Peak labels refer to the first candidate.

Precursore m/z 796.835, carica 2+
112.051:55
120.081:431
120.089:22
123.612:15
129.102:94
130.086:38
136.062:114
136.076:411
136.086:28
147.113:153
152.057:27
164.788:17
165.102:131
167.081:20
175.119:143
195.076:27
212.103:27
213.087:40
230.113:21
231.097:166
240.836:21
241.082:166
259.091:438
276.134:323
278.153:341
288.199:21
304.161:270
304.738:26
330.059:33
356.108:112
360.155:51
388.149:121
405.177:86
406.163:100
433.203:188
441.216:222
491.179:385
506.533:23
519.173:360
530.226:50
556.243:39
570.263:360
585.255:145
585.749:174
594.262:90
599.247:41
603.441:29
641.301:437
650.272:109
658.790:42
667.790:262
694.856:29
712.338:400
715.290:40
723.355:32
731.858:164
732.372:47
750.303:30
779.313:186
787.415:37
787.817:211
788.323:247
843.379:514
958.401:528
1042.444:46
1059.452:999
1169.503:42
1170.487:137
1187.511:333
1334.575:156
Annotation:
mz,ion
175.119,y1
304.161,y2
433.203,y3
570.263,y4
641.301,y5
712.338,y6
843.379,y7
958.401,y8
1059.452,y9
530.226,y9^2
1187.511,y10
594.262,y10^2
1334.575,y11
667.790,y11^2
259.091,b2
406.163,b3
750.303,b6
1169.503,y10-H2O
1170.487,y10-NH3
585.255,y10-H2O^2
585.749,y10-NH3^2
658.790,y11-H2O^2
241.082,b2-H2O
388.149,b3-H2O
231.097,a2
788.323,precursor-NH3^2
212.103,internal QT-H2O
230.113,internal QT
276.134,internal FQ
405.177,internal EFQ
120.081,F immonium
Possible identities:
- EEFQTDMAAHEER 0.99
Molecular formula: C65H97N19O26S
Calculated mass: 1591.6573 Da
Share of listed intensity explained: 66%
Source protein: Spectrin alpha chain, non-erythrocytic 1 (SPTAN1, Q13813)
Position in protein: 192-204
Observed mass: 1591.655 Da
Order not fixed by the main ion series: none

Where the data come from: The analysed material came from Homo sapiens. Conditions of this sample: run type: fraction series; strain: Hep3B; material: cells; health: hepatocellular carcinoma; method: Q Exactive, data-dependent LC-MS/MS; fraction: fraction 13. The data were collected using HCD fragmentation.